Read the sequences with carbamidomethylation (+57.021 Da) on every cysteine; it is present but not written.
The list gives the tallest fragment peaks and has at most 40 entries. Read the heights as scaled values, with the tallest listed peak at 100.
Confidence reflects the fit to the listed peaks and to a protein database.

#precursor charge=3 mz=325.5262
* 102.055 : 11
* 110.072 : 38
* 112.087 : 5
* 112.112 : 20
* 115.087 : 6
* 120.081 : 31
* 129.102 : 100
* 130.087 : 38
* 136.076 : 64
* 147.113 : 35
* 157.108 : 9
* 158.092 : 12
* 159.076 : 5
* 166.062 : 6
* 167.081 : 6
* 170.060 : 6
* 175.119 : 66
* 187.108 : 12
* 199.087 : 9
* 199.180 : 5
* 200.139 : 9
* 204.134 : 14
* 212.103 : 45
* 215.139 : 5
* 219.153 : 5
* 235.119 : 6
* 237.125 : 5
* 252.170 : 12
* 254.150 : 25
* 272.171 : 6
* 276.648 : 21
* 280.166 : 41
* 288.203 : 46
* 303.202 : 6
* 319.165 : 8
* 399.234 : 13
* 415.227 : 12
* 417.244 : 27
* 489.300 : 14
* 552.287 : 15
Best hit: AKLSSAELR
Conf.: 0.95
Competing matches: none
Modifications: none | Mass error: +1.2 ppm | Bonds covered: 4 of 8 | Order not shown by the fragments: A1-K2, L3-A6
Fragment annotation: 102.055 Imm-E; 112.087 Imm-R-NH3; 157.108 y1-H2O; 158.092 y1-NH3; 175.119 y1; 200.139 b2; 288.203 y2; 399.234 y3-H2O; 417.244 y3

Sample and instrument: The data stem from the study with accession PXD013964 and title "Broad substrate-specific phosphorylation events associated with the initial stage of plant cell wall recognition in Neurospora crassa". The material is from Neurospora crassa. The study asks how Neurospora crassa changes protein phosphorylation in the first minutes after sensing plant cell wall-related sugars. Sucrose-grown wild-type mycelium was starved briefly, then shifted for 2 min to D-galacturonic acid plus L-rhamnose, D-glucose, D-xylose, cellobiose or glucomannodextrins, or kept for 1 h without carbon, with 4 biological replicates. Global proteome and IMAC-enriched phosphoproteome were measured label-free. Experimental condition: strain: FGSC 2489; genotype: wild type; medium: Vogel's salts, pre-grown on 2% sucrose; treatment: glucomannodextrins; dose: 2 mM; time: 2 minute. Peptides were generated by digestion with trypsin. Run on Q Exactive.